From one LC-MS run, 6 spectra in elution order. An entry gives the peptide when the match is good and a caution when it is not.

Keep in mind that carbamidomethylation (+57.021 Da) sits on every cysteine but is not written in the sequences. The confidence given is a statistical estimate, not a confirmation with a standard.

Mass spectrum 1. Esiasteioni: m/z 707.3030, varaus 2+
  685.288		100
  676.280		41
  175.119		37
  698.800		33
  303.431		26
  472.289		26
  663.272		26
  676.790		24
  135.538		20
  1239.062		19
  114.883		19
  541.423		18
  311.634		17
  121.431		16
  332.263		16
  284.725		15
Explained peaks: no ion series assigned
Best candidate: no peptide assigned
Neutral mass: 1412.591 Da

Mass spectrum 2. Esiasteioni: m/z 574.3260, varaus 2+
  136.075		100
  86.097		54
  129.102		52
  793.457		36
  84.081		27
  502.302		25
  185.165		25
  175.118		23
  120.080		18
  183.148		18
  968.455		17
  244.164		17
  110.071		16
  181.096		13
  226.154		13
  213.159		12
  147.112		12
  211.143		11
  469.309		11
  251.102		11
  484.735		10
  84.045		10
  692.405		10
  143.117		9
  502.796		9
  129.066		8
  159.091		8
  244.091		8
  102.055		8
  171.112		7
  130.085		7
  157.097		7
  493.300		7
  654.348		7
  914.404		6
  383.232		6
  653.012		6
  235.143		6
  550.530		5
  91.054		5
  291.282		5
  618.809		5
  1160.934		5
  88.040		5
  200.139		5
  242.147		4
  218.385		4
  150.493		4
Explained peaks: no ion series assigned
Best candidate: no confident match
Neutral mass: 1146.637 Da

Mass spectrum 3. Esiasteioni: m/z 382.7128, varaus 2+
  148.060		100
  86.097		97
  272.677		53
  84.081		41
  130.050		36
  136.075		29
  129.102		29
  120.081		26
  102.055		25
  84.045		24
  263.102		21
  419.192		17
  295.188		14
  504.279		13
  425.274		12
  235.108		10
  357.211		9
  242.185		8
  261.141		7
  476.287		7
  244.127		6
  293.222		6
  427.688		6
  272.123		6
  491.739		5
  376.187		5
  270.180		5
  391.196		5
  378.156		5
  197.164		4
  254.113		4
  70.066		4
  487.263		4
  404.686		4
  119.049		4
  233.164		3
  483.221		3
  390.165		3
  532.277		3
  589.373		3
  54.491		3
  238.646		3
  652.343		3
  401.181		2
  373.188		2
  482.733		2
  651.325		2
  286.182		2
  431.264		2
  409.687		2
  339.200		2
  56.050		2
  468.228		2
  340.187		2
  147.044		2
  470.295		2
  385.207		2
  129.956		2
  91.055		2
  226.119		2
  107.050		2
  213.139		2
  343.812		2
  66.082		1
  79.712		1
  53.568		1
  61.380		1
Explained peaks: no ion series assigned
Best candidate: unassigned
Neutral mass: 763.411 Da

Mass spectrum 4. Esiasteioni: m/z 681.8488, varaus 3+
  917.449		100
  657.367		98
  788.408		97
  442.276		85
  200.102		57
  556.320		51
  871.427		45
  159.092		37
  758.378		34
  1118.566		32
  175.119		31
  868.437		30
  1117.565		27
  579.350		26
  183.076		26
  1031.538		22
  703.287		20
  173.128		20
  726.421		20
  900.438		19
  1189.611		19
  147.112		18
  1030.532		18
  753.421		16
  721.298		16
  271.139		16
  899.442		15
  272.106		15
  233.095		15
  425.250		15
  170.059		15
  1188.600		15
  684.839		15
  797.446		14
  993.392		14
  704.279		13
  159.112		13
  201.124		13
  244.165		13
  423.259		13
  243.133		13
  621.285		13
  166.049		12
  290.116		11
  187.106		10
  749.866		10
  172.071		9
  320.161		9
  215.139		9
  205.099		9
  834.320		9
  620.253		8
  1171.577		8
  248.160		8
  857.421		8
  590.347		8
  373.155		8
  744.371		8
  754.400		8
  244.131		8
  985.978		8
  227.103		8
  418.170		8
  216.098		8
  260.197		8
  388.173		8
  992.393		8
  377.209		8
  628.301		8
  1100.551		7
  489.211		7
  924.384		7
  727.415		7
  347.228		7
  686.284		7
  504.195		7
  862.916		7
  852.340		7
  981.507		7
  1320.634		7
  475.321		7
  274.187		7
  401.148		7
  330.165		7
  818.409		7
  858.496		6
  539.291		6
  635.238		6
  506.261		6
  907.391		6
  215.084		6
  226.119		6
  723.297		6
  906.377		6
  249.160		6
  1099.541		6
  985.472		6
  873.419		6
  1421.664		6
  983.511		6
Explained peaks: no ion series assigned
Best candidate: unknown
Neutral mass: 2042.525 Da
Some peaks fit a peptide that may have been co-isolated: AQASMMTMASLEMTNPAVR, charge 3, m/z 680.65; its peaks: 175.12: y1; 200.10: b2; 271.14: b3; 274.19: y2; 442.28: y4; 489.21: b5; 556.32: y5; 620.25: b6; 657.37: y6; 721.30: b7; 788.41: y7; 852.34: b8; 917.45: y8; 1030.53: y9; 1117.57: y10; 1188.60: y11

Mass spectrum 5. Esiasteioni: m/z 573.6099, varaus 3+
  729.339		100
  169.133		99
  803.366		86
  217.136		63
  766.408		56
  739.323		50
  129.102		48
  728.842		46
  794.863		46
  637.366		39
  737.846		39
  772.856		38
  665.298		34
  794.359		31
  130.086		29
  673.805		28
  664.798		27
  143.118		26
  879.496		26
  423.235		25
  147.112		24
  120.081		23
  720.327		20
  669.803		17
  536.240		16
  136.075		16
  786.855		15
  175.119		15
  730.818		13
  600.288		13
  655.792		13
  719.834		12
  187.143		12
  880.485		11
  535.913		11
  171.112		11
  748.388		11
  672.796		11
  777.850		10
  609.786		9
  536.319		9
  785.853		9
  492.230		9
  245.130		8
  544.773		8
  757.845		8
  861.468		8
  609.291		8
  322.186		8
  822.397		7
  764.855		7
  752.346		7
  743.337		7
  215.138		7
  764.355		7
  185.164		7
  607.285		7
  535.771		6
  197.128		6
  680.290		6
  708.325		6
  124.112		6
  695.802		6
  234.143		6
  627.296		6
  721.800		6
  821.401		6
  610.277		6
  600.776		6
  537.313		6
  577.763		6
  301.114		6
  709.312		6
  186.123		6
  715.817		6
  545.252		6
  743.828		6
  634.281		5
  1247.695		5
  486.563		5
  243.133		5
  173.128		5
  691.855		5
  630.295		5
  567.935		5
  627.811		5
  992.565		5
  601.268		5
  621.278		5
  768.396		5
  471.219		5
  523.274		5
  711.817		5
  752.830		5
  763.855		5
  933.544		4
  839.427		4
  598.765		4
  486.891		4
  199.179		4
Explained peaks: 729.34: b6-18; 803.37: y14^2+; 129.10: y1-18; 794.86: y14-18^2+ M+1; 794.36: y14-18^2+; 130.09: y1-17; 147.11: y1; 120.08: immonium F; 136.08: immonium Y; 786.86: b14^2+; 535.91: y14^3+; 748.39: y7; 777.85: b14-18^2+; 322.19: b3; 715.82: b12^2+; 567.94: prec-17^3+
Best candidate: LAHDYFHSTTEQAAK (0.40); something unlisted (0.60)
Neutral mass: 1717.808 Da
Probable second peptide in the scan: AVNGEGPTLIETLTFR, charge 3, m/z 573.31; its peaks: 171.11: b2; 175.12: y1; 423.24: y3; 471.22: b5; 536.32: y4; 637.37: y5; 766.41: y6; 839.43: b9; 879.50: y7; 1247.70: y11

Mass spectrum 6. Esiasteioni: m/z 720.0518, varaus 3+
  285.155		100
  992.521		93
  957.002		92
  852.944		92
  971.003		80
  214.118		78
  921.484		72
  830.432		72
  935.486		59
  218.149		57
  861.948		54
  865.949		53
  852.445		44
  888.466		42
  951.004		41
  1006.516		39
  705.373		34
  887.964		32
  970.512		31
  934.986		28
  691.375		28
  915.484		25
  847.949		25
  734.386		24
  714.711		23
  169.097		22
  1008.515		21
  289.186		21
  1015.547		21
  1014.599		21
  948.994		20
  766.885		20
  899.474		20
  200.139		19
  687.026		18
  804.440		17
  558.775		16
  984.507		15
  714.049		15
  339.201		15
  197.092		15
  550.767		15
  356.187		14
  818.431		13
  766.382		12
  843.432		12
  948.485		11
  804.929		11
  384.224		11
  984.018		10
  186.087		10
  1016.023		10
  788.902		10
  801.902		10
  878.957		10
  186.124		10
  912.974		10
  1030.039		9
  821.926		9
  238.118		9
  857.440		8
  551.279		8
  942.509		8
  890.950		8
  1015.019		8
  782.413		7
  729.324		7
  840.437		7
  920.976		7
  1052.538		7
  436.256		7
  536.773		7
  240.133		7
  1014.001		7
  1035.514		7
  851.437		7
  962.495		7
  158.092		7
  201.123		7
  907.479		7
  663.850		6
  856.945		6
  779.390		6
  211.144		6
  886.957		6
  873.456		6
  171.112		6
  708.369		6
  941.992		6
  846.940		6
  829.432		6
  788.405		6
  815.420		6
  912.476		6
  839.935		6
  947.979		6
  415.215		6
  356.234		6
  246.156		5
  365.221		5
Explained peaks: no ion series assigned
Best candidate: no confident match
Neutral mass: 2157.134 Da

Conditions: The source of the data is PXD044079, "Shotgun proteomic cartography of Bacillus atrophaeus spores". The sample material stems from Bacillus atrophaeus ATCC 9372. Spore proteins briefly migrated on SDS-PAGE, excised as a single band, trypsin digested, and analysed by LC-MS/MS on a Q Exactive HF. Recorded for this sample: strain: ATCC 9372; material: spores; extract: SDS-PAGE single band, trypsin digest. The proteins had been digested by trypsin. Instrument used: Q Exactive HF.